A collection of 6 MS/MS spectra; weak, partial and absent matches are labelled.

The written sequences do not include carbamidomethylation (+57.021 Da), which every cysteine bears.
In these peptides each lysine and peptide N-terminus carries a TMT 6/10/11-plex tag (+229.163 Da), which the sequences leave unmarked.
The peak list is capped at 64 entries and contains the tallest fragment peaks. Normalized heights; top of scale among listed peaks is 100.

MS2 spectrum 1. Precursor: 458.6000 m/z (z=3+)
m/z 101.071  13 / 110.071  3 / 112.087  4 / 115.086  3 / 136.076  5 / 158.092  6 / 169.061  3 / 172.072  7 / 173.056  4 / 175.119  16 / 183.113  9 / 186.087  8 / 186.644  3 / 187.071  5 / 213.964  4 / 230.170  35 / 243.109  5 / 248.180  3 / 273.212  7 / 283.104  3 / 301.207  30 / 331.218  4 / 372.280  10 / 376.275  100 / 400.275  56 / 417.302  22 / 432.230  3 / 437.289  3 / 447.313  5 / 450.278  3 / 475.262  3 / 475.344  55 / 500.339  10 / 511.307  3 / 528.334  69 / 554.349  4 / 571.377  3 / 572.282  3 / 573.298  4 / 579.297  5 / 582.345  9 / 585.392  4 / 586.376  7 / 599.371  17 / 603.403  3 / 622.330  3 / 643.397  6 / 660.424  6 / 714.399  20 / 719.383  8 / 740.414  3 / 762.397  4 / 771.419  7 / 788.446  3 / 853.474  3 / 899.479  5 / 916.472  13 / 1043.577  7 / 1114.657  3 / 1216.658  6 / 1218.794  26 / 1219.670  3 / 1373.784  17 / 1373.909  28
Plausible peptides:
1. TPARPFGSVGR, probability 0.90
Chemical formula: C58[13C]4H101N18[15N]O16 | Precursor mass error: +0.3 ppm | Protein match: Centrosomal protein of 170 kDa protein B (CEP170B, Q9Y4F5) | Location: 485-495 | Species: Homo sapiens
Peak annotations:
m/z 400.275: a2
m/z 230.170: cleaved tag
m/z 1373.784: precursor
m/z 175.119: y1
m/z 719.383: y7
m/z 1043.577: b8
m/z 158.092: y1-NH3
m/z 331.218: b1
m/z 112.087: immonium R-NH3
m/z 475.262: y5
m/z 622.330: y6

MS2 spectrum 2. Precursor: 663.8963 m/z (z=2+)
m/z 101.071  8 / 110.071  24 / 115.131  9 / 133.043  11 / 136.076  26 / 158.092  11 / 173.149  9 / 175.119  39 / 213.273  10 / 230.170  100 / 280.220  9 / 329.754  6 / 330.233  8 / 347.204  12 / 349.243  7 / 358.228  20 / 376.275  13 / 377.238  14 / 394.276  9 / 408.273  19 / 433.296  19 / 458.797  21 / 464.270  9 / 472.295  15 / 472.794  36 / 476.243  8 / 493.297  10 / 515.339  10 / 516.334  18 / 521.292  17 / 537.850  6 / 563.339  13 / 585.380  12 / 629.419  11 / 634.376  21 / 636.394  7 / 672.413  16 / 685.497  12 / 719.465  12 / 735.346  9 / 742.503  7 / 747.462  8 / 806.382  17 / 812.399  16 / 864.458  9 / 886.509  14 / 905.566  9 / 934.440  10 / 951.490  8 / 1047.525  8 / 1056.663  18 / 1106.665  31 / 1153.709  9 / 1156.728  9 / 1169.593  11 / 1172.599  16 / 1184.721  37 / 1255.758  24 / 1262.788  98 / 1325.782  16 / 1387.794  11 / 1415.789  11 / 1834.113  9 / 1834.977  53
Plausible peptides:
1. QYLIM(+15.99)GK, probability 0.90
Chemical formula: C55[13C]8H105N11[15N]2O15S | Precursor mass error: -0.2 ppm | Protein match: Complement C5 (C5, P01031) | Location: 1616-1622 | Species: Homo sapiens
Peak annotations:
m/z 230.170: cleaved tag
m/z 136.076: immonium Y
m/z 634.376: b3
m/z 358.228: b1
m/z 433.296: y2
m/z 516.334: y3-CH4SO
m/z 521.292: b2
m/z 376.275: y1
m/z 719.465: a4
m/z 629.419: y4-CH4SO
m/z 493.297: a2
m/z 905.566: y6-CH4SO
m/z 747.462: b4
m/z 330.233: a1
m/z 101.071: immonium Q
m/z 742.503: y5-CH4SO

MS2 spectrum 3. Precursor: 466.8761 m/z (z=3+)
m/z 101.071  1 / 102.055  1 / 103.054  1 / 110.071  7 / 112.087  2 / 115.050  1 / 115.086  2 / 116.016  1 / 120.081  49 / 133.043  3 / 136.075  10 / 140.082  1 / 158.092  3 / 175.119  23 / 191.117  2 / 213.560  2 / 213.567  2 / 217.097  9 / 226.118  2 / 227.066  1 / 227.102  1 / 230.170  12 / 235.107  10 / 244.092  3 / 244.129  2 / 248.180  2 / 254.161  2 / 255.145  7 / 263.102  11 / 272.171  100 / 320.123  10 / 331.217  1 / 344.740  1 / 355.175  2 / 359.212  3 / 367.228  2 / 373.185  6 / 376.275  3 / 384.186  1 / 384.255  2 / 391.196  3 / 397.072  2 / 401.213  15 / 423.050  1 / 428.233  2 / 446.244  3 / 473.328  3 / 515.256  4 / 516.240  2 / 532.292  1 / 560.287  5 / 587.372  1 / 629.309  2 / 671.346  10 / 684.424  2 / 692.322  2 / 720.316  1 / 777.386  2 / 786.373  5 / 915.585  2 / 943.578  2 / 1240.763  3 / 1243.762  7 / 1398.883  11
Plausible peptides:
1. ESNCYDEPR, probability 0.45
2. ESNCYDPER, probability 0.30
Peak annotations (best match):
m/z 272.171: y2
m/z 175.119: y1
m/z 401.213: y3
m/z 230.170: cleaved tag
m/z 136.075: immonium Y
m/z 255.145: y2-NH3
m/z 560.287: b3
m/z 359.212: b1
m/z 133.043: immonium C(cam)
m/z 446.244: b2
m/z 158.092: y1-NH3
m/z 692.322: a4
m/z 254.161: y2-H2O
m/z 516.240: y4
m/z 112.087: immonium R-NH3
m/z 428.233: b2-H2O
m/z 102.055: immonium E
m/z 532.292: a3
m/z 720.316: b4
m/z 384.186: y3-NH3
m/z 331.217: a1
m/z 227.102: internal-EP

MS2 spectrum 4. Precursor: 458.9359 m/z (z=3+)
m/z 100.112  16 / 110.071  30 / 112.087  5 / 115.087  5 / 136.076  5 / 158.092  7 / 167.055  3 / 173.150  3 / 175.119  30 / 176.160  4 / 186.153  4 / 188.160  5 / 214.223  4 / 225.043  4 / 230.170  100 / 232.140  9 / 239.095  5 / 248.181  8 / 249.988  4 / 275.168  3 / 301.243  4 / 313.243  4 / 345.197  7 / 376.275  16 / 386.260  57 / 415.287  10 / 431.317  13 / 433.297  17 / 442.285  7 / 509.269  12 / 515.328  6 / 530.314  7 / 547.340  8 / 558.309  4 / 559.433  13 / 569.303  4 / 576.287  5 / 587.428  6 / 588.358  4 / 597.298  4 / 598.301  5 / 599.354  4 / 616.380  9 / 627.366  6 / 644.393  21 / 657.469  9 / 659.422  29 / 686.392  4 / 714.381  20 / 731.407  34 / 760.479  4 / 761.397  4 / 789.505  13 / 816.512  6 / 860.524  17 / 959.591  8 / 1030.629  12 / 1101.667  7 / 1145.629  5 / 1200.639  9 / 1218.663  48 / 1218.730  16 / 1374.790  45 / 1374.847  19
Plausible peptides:
1. VMRDPNGK, probability 0.99
Chemical formula: C53[13C]8H105N15[15N]2O16S | Precursor mass error: +0.3 ppm | Protein match: Polyadenylate-binding protein 4 (PABPC4, Q13310) | Location: 222-229 | Species: Homo sapiens
Peak annotations:
m/z 230.170: cleaved tag
m/z 1374.790: precursor
m/z 731.407: b4
m/z 644.393: y4
m/z 714.381: b4-NH3
m/z 433.297: y2
m/z 376.275: y1
m/z 415.287: y2-H2O
m/z 616.380: b3
m/z 547.340: y3
m/z 530.314: y3-NH3
m/z 627.366: y4-NH3
m/z 112.087: immonium R-NH3
m/z 599.354: b3-NH3
m/z 301.243: a1

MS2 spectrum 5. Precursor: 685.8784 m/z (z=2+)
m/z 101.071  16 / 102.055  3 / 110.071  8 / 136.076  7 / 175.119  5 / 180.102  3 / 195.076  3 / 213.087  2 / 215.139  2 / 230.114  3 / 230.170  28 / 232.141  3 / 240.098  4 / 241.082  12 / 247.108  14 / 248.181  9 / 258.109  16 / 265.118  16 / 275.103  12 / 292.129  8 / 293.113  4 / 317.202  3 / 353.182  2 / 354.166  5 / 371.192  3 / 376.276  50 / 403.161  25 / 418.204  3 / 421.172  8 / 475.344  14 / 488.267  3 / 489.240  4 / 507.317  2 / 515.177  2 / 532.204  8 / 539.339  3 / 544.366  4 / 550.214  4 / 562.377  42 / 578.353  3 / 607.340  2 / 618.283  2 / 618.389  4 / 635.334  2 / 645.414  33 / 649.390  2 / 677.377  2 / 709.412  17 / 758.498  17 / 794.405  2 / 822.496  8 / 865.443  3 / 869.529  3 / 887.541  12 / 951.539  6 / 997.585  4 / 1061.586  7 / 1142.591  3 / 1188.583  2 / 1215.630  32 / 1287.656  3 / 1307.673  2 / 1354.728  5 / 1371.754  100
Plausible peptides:
1. SGNFSAAMK, probability 0.90
Chemical formula: C54[13C]8H101N13[15N]2O17S | Precursor mass error: -0.5 ppm | Protein match: Protein SON (SON, P18583) | Location: 2357-2365 | Species: Homo sapiens
Peak annotations:
m/z 376.276: y1
m/z 230.170: cleaved tag
m/z 488.267: b3
m/z 578.353: y3
m/z 317.202: b1
m/z 507.317: y2
m/z 649.390: y4
m/z 635.334: b4
m/z 607.340: a4

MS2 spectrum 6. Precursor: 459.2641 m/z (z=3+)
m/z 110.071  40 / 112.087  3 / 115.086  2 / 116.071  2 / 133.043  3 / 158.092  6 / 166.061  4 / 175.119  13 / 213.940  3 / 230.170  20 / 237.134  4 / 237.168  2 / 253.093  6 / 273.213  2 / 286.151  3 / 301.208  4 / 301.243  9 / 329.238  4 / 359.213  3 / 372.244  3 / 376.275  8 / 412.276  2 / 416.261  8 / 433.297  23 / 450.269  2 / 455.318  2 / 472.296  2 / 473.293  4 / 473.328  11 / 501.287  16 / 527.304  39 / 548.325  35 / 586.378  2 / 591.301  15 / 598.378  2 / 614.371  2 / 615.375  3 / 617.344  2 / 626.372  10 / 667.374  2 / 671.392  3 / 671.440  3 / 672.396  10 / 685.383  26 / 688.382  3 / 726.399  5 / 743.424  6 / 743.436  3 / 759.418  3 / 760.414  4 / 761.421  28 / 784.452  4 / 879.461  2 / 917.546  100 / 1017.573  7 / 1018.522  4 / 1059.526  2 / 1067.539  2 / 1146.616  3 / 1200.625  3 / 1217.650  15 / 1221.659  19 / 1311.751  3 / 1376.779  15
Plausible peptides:
1. EIRDCPK, probability 0.90
Chemical formula: C53[13C]8H104N14[15N]2O17S | Precursor mass error: +0.7 ppm | Protein match: Zinc finger protein 185 (ZNF185, O15231) | Location: 635-641 | Species: Homo sapiens
Peak annotations:
m/z 230.170: cleaved tag
m/z 473.328: y2
m/z 376.275: y1
m/z 1017.573: y6
m/z 743.424: b4
m/z 726.399: b4-NH3
m/z 359.213: b1
m/z 133.043: immonium C(cam)
m/z 112.087: immonium R-NH3
m/z 237.168: y2++
m/z 455.318: y2-H2O
m/z 472.296: b2

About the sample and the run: Origin (species): Homo sapiens. Digestion protease: trypsin. The data come from Q Exactive HF-X. Peaks come from MaxQuant's processed lists, in which most multiply charged fragments are given as 1+.